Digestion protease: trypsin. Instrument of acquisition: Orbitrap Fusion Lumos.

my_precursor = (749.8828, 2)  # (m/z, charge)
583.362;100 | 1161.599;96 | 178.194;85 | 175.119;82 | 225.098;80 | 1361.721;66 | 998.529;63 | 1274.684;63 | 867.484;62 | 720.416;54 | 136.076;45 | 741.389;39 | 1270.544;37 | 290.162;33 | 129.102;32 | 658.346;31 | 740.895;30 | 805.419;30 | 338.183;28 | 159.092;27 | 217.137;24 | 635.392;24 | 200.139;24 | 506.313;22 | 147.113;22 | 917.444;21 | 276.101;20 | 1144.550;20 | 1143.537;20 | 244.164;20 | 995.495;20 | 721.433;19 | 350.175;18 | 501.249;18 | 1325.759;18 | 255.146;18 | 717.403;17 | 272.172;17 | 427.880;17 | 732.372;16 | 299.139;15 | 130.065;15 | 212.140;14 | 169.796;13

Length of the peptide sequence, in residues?
It has 12 residues.

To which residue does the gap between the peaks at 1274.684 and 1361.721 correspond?
The peaks are 87.037 apart, matching serine (S) with residue mass 87.032.

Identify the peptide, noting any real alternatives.
HSLYMFHPTLPR
Match probability: 99%
Competing matches: -

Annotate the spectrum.
  583.362 y5
  1161.599 y9
  175.119 y1
  225.098 b2
  1361.721 y11
  998.529 y8
  1274.684 y10
  867.484 y7
  720.416 y6
  136.076 imm Y
  338.183 b3
  1144.550 y9-NH3
  501.249 b4
  255.146 y2-NH3
  272.172 y2

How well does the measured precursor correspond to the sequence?
Error in ppm: -2.7 (calculated m/z 749.8848).

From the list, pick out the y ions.
y1, y2, y5, y6, y7, y8, y9, y10 and y11.